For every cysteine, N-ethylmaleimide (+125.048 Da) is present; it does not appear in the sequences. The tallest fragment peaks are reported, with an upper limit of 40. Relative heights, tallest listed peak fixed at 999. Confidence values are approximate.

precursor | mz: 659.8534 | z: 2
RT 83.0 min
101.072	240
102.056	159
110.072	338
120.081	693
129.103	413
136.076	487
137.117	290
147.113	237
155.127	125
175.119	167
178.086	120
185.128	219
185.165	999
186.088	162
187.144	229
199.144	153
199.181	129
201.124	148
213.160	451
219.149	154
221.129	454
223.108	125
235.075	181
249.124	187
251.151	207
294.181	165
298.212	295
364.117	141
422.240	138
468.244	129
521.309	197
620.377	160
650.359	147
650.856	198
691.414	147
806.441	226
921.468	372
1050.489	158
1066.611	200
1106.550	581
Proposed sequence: VLGQDN(+0.98)AVVQFK 99%
Elemental formula: C59H95N15O19 | Precursor mass error: -0.5 ppm | Bond coverage: 9 of 11 | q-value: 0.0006
Interpreted peaks: 101.072: Q immonium; 120.081: F immonium; 129.103: y1-H2O; 147.113: y1; 185.165: a2; 186.088: internal-GQ; 199.144: internal-VV; 213.160: b2; 294.181: y2; 422.240: y3; 521.309: y4; 620.377: y5; 650.856: prec-H2O 2+; 691.414: y6; 806.441: y7; 921.468: y8; 1106.550: y10

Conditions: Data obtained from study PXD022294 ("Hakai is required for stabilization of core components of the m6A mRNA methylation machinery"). Biological source: Drosophila melanogaster. Conditions of this sample: strain: S2R+; material: cells; silac mix: Hakai knockdown (heavy) vs lacZ control knockdown (light), forward. Proteolysis was carried out with trypsin. Spectra were recorded on Q Exactive Plus using HCD fragmentation.